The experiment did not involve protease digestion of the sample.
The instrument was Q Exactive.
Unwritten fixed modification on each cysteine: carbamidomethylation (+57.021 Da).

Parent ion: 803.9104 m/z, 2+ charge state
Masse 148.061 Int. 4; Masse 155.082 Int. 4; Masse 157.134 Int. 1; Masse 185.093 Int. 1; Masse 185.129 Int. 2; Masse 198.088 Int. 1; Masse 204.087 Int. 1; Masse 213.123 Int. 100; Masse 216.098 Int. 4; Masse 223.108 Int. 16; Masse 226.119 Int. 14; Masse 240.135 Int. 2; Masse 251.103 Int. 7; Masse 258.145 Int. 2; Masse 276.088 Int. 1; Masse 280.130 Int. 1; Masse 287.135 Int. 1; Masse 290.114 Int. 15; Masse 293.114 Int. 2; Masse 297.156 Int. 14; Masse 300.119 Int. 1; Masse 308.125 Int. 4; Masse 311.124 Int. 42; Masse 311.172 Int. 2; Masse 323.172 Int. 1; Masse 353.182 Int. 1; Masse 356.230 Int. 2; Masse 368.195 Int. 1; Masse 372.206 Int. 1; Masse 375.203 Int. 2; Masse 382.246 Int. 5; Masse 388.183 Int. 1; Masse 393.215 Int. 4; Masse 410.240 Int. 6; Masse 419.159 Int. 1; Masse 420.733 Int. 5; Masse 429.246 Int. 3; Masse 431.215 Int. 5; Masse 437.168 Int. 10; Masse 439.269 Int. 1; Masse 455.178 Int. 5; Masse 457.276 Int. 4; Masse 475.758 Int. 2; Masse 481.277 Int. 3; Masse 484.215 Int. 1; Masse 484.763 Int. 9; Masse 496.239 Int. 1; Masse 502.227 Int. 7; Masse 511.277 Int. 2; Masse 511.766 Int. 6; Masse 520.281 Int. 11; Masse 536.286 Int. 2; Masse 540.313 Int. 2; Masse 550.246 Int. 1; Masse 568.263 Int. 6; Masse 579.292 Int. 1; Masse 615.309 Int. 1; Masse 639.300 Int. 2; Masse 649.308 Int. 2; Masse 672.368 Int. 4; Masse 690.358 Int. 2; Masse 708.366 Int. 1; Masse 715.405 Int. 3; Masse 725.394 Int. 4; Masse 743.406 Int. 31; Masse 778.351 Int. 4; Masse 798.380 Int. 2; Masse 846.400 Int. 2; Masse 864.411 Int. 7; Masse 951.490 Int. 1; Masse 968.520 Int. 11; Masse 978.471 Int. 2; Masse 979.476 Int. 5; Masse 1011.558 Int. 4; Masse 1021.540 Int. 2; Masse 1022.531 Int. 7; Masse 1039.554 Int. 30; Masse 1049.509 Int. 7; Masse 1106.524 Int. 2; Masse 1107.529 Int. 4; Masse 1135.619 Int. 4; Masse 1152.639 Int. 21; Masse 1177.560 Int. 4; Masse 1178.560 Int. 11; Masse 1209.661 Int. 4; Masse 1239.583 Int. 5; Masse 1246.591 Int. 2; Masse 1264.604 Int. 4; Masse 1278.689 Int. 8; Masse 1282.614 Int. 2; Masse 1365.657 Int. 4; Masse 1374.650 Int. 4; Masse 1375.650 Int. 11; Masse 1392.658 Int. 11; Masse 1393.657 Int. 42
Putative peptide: KINTTNAPQAIGSYE (confident)
Elemental formula: C69H111N19O25 | Mass error: +4.0 ppm | From protein: Reactive intermediate/imine deaminase family protein (FTL_1498, A0AAI8FTS5) | Location: 5-19 | Species: Francisella tularensis | Observed mass: 1605.806 Da | Residues the ladder does not order: K1-N3, T5-N6
Annotated peaks:
148.06	y1
157.13	int. AI-CO
185.13	int. AI
198.09	int. NT-H2O
216.10	int. NT
223.11	int. SY-CO
226.12	int. PQ
240.14	int. IGS-H2O
251.10	int. SY
258.15	int. IGS
287.14	int. TNA
290.11	int. GSY-H2O
293.11	y2-H2O
297.16	int. APQ
308.13	int. GSY
311.12	y2
356.23	b3
368.20	int. APQA
372.21	b7²⁺
388.18	int. TTNA
410.24	int. PQAI
420.73	b8²⁺
437.17	y4-H2O
439.27	b4-H2O
455.18	y4
457.28	b4
475.76	b9-H2O²⁺
484.76	b9²⁺
511.28	b10-H2O²⁺
511.77	b10-NH3²⁺
520.28	b10²⁺
540.31	b5-H2O
550.25	y5-H2O
568.26	y5
639.30	y6
672.37	b6
725.39	b7-H2O
743.41	b7
846.40	y8-H2O
864.41	y8
951.49	b9-NH3
968.52	b9
1011.56	a10
1021.54	b10-H2O
1022.53	b10-NH3
1039.55	b10
1135.62	b11-NH3
1152.64	b11
1209.66	b12
1278.69	b13-H2O